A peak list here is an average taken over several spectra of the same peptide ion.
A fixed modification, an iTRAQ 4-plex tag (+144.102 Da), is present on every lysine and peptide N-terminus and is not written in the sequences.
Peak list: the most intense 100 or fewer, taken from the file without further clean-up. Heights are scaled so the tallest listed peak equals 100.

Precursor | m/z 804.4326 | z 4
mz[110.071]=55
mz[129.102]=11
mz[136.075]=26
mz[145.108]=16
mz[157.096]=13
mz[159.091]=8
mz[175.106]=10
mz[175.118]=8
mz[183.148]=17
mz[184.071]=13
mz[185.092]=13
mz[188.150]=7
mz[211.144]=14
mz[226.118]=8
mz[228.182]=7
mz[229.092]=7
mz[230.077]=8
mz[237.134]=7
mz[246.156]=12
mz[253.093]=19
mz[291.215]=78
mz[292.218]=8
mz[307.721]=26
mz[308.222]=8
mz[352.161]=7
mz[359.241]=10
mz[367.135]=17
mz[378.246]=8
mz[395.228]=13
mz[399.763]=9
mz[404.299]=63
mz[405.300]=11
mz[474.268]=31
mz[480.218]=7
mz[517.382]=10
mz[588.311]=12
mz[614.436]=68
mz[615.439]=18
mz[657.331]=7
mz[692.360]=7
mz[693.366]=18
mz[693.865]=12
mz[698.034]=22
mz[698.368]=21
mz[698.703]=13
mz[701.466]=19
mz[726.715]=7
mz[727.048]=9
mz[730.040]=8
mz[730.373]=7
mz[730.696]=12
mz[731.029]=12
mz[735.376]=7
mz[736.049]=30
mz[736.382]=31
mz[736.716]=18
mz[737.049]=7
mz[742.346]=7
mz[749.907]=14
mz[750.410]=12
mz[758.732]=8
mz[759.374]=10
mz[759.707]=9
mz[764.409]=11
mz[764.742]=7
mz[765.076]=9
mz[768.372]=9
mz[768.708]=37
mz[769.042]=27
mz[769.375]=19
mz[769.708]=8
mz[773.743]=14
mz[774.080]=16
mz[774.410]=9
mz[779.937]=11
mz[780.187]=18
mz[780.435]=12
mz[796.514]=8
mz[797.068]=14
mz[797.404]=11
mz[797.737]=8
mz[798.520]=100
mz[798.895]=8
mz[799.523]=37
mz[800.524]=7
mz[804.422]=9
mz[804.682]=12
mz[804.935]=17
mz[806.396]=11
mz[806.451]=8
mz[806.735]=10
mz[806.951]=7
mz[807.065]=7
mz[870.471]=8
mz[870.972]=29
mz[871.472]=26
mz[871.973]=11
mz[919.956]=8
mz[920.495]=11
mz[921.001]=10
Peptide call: TIDNS[Phospho]NEVNKIIEVHDNIPSPIIK
Estimated confidence: 0.99
Mods: phosphorylation on S5
Formula: C130[13C]9H233N35[15N]3O46P
Matched intensity: 70%
Cleavages seen: 14 of 23
Order not shown by the fragments: S5-I11, I12-E13, V14-D16
Explained peaks: 110.07: Imm-H; 145.11: tag ion; 157.10: int(PS-CO); 183.15: int(IP-CO); 185.09: int(PS); 211.14: int(IP); 230.08: int(DN); 237.13: int(VH); 246.16: b1; 253.09: int(HD); 291.22: y1; 292.22: y1 M+1; 307.72: y4++; 308.22: y4++ M+1; 352.16: int(VHD); 359.24: b2; 367.14: int(HDN); 395.23: int(IPSP); 399.76: y6++; 404.30: y2; 405.30: y2 M+1; 474.27: b3; 480.22: int(HDNI); 517.38: y3; 588.31: b4; 614.44: y4; 615.44: y4 M+1; 657.33: b5-H3PO4; 693.37: b10-H3PO4++; 693.87: b10-H3PO4++ M+1; 701.47: y5; 730.70: b16+++; 731.03: b16+++ M+1; 749.91: b11-H3PO4++; 750.41: b11-H3PO4++ M+1; 768.71: b17+++; 769.04: b17+++ M+1; 769.38: b17+++ M+2; 769.71: b17+++ M+3; 779.94: precursor-H3PO4++++; 780.19: precursor-H3PO4++++ M+1; 780.44: precursor-H3PO4++++ M+2; 798.52: y6; 798.90: b11++; 799.52: y6 M+1; 800.52: y6 M+2; 804.42: precursor++++; 804.68: precursor++++ M+1; 804.94: precursor++++ M+2; 806.40: b18+++; 806.45: b12-H3PO4++; 806.74: b18+++ M+1; 806.95: b12-H3PO4++ M+1; 807.07: b18+++ M+2; 870.97: b13-H3PO4++; 871.47: b13-H3PO4++ M+1; 871.97: b13-H3PO4++ M+2; 919.96: b13++

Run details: The origin of the sample is Plasmodium falciparum. The method of fragmentation was HCD.